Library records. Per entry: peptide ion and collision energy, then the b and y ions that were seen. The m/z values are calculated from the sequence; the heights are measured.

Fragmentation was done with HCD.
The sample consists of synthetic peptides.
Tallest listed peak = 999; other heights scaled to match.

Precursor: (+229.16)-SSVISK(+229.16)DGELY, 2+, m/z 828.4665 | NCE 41
[503.303, 999] = b3
[404.234, 889] = b2
[616.387, 539] = b4
[588.355, 390] = b7^2
[317.202, 340] = b1
[681.387, 260] = b9^2
[703.419, 230] = b5
[1040.546, 200] = y7
[953.514, 90] = y6
[1153.630, 90] = y8
[616.866, 80] = b8^2
[530.842, 50] = b6^2
[182.081, 40] = y1
[737.930, 40] = b10^2
[1339.731, 40] = y10

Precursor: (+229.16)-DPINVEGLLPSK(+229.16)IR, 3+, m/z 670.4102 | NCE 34
[345.197, 999] = b1
[833.017, 949] = y13^2
[829.546, 869] = y5
[556.871, 819] = y8^2
[669.377, 509] = b4
[415.276, 460] = y5^2
[954.509, 330] = b7
[175.119, 200] = y1
[471.819, 190] = y6^2
[727.948, 170] = y11^2
[897.488, 170] = b6
[1067.593, 160] = b8
[555.334, 150] = b3
[768.445, 150] = b5
[918.056, 130] = b13^2
[942.630, 130] = y6
[621.393, 100] = y9^2
[1112.735, 100] = y8
[528.361, 70] = y7^2
[861.514, 60] = b12^2
[1180.677, 60] = b9
[1241.778, 60] = y9
[442.250, 50] = b2
[732.493, 50] = y4
[288.203, 20] = y2
[323.234, 20] = y3^2
[1340.846, 20] = y10

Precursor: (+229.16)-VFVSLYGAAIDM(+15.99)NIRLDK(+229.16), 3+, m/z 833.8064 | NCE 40
[329.239, 999] = b1
[476.307, 869] = b2
[376.276, 819] = y1
[662.407, 589] = b4
[575.375, 519] = b3
[775.492, 490] = b5
[604.387, 280] = y3
[995.576, 280] = b7
[1066.613, 250] = b8
[491.303, 210] = y2
[938.555, 210] = b6
[1137.651, 180] = b9
[494.311, 120] = y6^2
[567.829, 80] = y7^2
[1365.762, 80] = b11
[437.290, 50] = y5^2
[1250.735, 50] = b10
[760.488, 40] = y4
[987.615, 40] = y6
[873.572, 30] = y5
[1012.556, 30] = y16^2
[380.748, 20] = y4^2
[963.022, 20] = y15^2

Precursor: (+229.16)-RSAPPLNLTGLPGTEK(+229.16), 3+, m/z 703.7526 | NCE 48
[483.290, 999] = b7^2
[369.727, 819] = b5^2
[321.200, 699] = b4^2
[376.276, 440] = y1
[426.269, 350] = b6^2
[760.440, 320] = y5
[663.387, 290] = y4
[505.318, 190] = y2
[965.573, 180] = b7
[606.366, 130] = y3
[544.340, 120] = b3
[386.271, 110] = b1
[539.832, 90] = b8^2
[851.530, 80] = b6
[272.674, 70] = b3^2
[473.303, 70] = b2
[237.155, 40] = b2^2
[380.724, 40] = y5^2
[572.842, 30] = y9^2
[193.639, 20] = b1^2
[303.687, 20] = y3^2
[590.356, 20] = b9^2
[618.867, 20] = b10^2
[641.393, 20] = b4
[738.446, 20] = b5
[1236.726, 20] = b10
[930.546, 10] = y7

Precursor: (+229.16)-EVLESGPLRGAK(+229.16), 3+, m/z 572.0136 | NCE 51
[359.213, 999] = b1
[458.281, 819] = b2
[571.365, 500] = b3
[504.334, 460] = y3
[700.408, 390] = b4
[376.276, 290] = y1
[844.461, 240] = b6
[787.440, 180] = b5
[447.313, 100] = y2
[507.816, 40] = y8^2
[1014.626, 40] = y8
[1143.668, 30] = y9
[1054.598, 20] = b8
[1256.752, 20] = y10
[628.880, 10] = y10^2
[660.435, 10] = y4
[678.414, 10] = y11^2

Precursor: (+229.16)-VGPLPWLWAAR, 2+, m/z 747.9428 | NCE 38
[329.239, 999] = b1
[596.397, 714] = b4
[1166.647, 714] = y10
[175.119, 571] = y1
[386.260, 500] = b2
[899.489, 357] = y7
[879.529, 321] = b6
[992.613, 285] = b7
[1109.625, 214] = y9
[317.193, 107] = y3
[503.272, 107] = y4
[616.357, 107] = y5
[246.156, 71] = y2
[483.313, 71] = b3
[1320.767, 71] = b10
[450.248, 36] = y7^2
[802.436, 36] = y6
[1178.692, 36] = b8
[1249.729, 36] = b9

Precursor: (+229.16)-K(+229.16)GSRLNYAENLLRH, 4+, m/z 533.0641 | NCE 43
[156.077, 999] = y1
[531.303, 270] = b10^3
[493.289, 240] = b9^3
[796.451, 220] = b10^2
[739.430, 150] = b9^2
[294.218, 90] = b1^2
[450.275, 90] = b8^3
[652.389, 90] = y5
[372.241, 80] = b6^3
[425.262, 80] = y3
[674.909, 70] = b8^2
[366.244, 60] = b3^2
[557.858, 60] = b6^2
[587.428, 60] = b1
[639.390, 60] = b7^2
[781.432, 60] = y6
[296.532, 50] = b4^3
[312.178, 50] = y2
[426.596, 50] = b7^3
[538.346, 40] = y4
[606.693, 40] = b12^3
[852.469, 40] = y7
[444.295, 30] = b4^2
[500.837, 30] = b5^2
[568.998, 30] = b11^3
[322.728, 20] = b2^2
[852.994, 20] = b11^2